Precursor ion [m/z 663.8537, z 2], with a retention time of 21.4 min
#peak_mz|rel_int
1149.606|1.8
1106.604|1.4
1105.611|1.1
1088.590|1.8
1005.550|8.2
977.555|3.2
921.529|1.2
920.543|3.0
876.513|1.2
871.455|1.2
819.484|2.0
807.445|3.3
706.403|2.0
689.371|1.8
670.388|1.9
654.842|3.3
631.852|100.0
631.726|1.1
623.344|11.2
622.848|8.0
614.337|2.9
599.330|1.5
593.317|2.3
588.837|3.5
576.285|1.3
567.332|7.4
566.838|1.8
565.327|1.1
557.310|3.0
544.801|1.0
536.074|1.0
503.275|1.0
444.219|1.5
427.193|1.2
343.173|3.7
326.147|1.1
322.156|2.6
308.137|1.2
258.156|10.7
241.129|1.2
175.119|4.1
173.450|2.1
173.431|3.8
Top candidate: EGRIHILGEM(ox)R (high, 99%)
Modified residues: oxidation on M10 | Precursor mass error: +4.1 ppm | Share of listed intensity explained: 76% | Bonds covered: 9 of 10 | Protein: Polyribonucleotide nucleotidyltransferase (pnp, Q18BI4) | Protein positions: 530-540 | Organism: Clostridioides difficile | Measured neutral mass: 1325.693 Da | Order taken from the database: G2-R3
Identified fragments: y1 at 175.119, y2 at 322.156, y7 at 871.455, y10^2+ at 599.330, b3 at 343.173, b5 at 593.317, b6 at 706.403, b7 at 819.484, b8 at 876.513, b9 at 1005.550, b9^2+ at 503.275, y2-CH4SO at 258.156, y4-CH4SO at 444.219, y6-CH4SO at 670.388, y7-CH4SO at 807.445, y10-CH4SO^2+ at 567.332, b3-NH3 at 326.147, b5-NH3 at 576.285, b6-NH3 at 689.371, b10-CH4SO at 1088.590, a9 at 977.555, p-CH4SO^2+ at 631.852, p-H2O^2+ at 654.842

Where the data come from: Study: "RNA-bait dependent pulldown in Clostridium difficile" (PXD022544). Organism of origin: Clostridioides difficile 630. The sample: strain: 630; material: cell lysate; extract: RNA-bait pull-down eluate (streptavidin beads). The enzyme used for digestion was trypsin. The spectra come from Orbitrap Fusion, and fragmentation was by HCD.